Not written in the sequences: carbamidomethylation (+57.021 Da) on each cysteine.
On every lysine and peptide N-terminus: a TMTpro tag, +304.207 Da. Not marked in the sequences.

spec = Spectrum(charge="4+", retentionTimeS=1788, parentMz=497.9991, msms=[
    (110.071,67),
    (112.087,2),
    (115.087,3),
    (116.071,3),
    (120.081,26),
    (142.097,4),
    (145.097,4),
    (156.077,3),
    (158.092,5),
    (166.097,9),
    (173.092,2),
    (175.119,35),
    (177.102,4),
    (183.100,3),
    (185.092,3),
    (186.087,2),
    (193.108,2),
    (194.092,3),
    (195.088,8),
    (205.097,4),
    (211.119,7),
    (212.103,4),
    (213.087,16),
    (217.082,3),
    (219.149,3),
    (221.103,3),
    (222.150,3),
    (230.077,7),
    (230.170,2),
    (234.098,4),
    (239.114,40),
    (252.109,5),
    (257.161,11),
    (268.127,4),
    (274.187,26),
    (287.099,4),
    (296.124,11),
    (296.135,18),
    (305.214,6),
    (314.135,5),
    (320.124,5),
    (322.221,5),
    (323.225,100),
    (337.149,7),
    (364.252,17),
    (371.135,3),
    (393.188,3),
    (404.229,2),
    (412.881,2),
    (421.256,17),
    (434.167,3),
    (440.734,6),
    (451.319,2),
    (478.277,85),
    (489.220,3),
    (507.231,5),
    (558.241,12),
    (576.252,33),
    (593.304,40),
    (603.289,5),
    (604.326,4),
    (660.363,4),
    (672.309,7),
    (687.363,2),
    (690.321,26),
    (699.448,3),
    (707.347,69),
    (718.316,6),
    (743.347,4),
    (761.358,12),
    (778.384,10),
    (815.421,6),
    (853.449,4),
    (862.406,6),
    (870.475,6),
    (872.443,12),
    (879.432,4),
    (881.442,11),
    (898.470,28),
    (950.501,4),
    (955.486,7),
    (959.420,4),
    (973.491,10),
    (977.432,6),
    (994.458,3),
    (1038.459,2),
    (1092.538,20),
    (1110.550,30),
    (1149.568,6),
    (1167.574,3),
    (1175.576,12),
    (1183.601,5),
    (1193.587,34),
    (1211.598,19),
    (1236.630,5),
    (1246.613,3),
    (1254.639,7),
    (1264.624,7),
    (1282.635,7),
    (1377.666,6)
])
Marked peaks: 175.119 [y1 +R], 274.187 [y2 +V], 421.256 [y3 +F], 478.277 [y4 +G], 593.304 [y5 +D], 707.347 [y6 +N], 778.384 [y7 +A], 879.432 [y8 +T], 994.458 [y9 +D], 898.470 [b6], 1110.550 [b8 +PD], 1211.598 [b9 +T], 1282.635 [b10 +A], 158.092 [y1-NH3], 257.161 [y2-NH3], 404.229 [y3-NH3], 690.321 [y6-NH3], 761.358 [y7-NH3], 862.406 [y8-NH3], 977.432 [y9-NH3], 489.220 [y9-NH3 2+], 881.442 [b6-NH3], 440.734 [b6-H2O 2+], 1092.538 [b8-H2O], 1193.587 [b9-H2O], 1264.624 [b10-H2O], 870.475 [a6], 1183.601 [a9], 1254.639 [a10], 145.097 [int TA-CO], 173.092 [int TA], 177.102 [int GF-CO], 185.092 [int SP], 186.087 [int AN], 205.097 [int GF], 212.103 [int PN], 213.087 [int PD], 217.082 [int DT], 230.077 [int ND], 287.099 [int NDG], 296.124 [int PDT-H2O], 314.135 [int PDT], 320.124 [int DGF], 434.167 [int NDGF], 110.071 [immonium H], 112.087 [immonium R-NH3], 120.081 [immonium F], 305.214 [intact tag]
Putative peptide: HTGPNSPDTANDGFVR - 0.99
Modifications: only the fixed ones | Mass error: +0.0 ppm | Cleavages seen: 10 of 15 | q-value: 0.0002 | Observed mass: 1987.967 Da | Order not shown by the fragments: H1-S6

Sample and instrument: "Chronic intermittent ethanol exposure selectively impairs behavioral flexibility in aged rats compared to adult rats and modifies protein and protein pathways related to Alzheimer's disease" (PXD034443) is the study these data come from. Material from Rattus norvegicus was analysed. Digestion enzyme: trypsin. Measured on Q Exactive HF.